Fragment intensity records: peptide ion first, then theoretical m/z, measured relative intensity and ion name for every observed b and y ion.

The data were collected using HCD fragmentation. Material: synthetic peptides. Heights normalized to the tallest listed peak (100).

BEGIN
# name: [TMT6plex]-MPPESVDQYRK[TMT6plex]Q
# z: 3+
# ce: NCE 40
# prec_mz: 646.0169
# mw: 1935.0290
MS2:
147.076:6 = y1,361.211:100 = b1,412.253:8 = y4++,458.263:10 = b2
476.282:64 = y5++,504.334:22 = y2,533.796:3 = y6++,583.330:5 = y7++
626.846:17 = y8++,660.435:2 = y3,684.359:16 = b4,691.367:11 = y9++
716.858:3 = b10++,739.894:54 = y10++,771.391:16 = b5,788.420:88 = y11++
823.499:3 = y4,870.459:3 = b6,951.557:10 = y5,985.486:11 = b7
1066.584:5 = y6,1165.653:2 = y7,1252.685:4 = y8,1381.727:3 = y9
1478.780:10 = y10
END

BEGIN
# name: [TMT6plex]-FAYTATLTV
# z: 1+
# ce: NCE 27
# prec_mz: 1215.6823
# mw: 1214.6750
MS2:
377.239:22 = b1,448.276:34 = b2,611.339:48 = b3,712.387:56 = b4
783.424:73 = b5,884.472:96 = b6,997.556:100 = b7,1098.603:73 = b8
END

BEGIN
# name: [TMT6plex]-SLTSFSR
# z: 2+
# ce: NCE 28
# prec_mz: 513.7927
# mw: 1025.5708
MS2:
175.119:100 = y1,262.151:8 = y2,317.202:26 = b1,409.219:5 = y3
430.286:17 = b2,531.334:24 = b3,597.299:15 = y5,618.366:43 = b4
765.434:42 = b5,852.466:40 = b6
END

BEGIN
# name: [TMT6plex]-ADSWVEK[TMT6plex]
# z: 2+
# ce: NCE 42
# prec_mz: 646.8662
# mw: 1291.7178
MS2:
301.207:27 = b1,376.276:100 = y1,416.234:85 = b2,503.266:51 = b3
505.318:46 = y2,604.387:25 = y3,689.346:41 = b4,788.414:25 = b5
790.466:8 = y4,877.498:22 = y5,917.457:15 = b6,992.525:7 = y6
END